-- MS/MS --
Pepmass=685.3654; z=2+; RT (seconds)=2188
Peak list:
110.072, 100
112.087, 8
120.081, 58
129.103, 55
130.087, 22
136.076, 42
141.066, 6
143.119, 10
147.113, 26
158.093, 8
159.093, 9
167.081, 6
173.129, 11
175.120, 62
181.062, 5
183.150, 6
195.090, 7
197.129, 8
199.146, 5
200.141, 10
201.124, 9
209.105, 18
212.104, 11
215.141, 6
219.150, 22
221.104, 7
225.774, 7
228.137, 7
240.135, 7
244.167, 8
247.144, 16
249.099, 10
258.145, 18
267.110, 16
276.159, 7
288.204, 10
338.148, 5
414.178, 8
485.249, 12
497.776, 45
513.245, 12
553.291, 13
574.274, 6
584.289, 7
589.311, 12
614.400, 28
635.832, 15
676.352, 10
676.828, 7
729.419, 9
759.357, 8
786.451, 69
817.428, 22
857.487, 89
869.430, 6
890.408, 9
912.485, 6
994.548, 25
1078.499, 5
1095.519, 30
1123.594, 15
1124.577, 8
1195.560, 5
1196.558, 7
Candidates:
#1 VFEHAGDLVNIR (99%)
Mods: none; Molecular formula: C61H96N18O18; Theoretical neutral mass: 1368.7150 Da; Explained intensity: 64%
Annotated peaks:
ion	m/z
imm. H	110.07
y8	857.49
y7	786.45
y1	175.12
imm. F	120.08
y9++	497.78
y5	614.40
y9	994.55
a2	219.15
HA internal	209.11
b2	247.14
EH internal	267.11
y10	1123.59
y11++	635.83
y10-H2O++	553.29
b4	513.25
b11-H2O++	589.31
a4	485.25
NI-CO internal	200.14
EH-H2O internal	249.10
y2	288.20
prec-H2O++	676.35
y6	729.42
FEH internal	414.18
imm. R-NH3	112.09
y1-NH3	158.09
b5	584.29
NI internal	228.14
b8	869.43
EHA internal	338.15

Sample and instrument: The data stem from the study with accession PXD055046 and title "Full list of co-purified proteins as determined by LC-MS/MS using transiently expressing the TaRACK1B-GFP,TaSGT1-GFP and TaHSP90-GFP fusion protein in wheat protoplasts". Species sampled: Triticum aestivum. GFP-tagged wheat proteins TaRACK1B, TaSGT1 and TaHSP90 were transiently expressed in wheat protoplasts and immunoprecipitated to identify their co-purifying interacting proteins by LC-MS/MS. Each run holds the pull-down of one bait protein. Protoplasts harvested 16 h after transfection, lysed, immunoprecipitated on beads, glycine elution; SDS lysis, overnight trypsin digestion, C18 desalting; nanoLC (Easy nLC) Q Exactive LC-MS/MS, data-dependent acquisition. Sample conditions: material: protoplasts; genotype: transient expression of TaSGT1-GFP; treatment: bait TaSGT1-GFP; time: 16 h after transfection; extract: immunoprecipitation eluate. The protease here was trypsin. Fragmentation technique: HCD.